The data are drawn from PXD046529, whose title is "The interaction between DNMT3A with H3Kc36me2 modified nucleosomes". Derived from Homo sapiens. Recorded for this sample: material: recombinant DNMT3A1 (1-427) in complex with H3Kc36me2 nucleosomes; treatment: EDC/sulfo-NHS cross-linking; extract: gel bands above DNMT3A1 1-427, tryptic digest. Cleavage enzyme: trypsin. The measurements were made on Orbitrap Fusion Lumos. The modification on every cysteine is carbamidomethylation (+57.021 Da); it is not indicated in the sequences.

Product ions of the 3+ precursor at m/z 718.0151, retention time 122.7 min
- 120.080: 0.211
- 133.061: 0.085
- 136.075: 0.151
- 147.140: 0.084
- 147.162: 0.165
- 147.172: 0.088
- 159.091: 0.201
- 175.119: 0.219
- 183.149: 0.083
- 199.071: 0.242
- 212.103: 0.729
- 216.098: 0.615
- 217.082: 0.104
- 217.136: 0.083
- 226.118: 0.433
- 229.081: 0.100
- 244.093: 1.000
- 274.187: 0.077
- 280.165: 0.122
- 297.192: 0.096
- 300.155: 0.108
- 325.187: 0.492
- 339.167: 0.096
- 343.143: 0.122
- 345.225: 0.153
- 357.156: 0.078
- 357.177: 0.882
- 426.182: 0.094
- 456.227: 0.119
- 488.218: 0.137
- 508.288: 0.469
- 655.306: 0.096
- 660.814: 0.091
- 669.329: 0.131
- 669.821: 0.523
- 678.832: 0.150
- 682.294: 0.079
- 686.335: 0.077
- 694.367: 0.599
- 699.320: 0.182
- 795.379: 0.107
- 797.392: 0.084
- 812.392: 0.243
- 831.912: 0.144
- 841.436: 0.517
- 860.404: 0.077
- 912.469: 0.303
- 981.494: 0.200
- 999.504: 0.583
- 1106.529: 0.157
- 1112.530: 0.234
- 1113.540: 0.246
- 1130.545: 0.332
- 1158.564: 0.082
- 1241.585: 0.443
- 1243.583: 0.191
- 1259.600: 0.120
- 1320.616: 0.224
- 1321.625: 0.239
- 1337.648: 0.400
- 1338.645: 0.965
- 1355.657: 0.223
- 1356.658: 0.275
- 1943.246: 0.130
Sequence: no peptide assigned
Observed mass: 2151.023 Da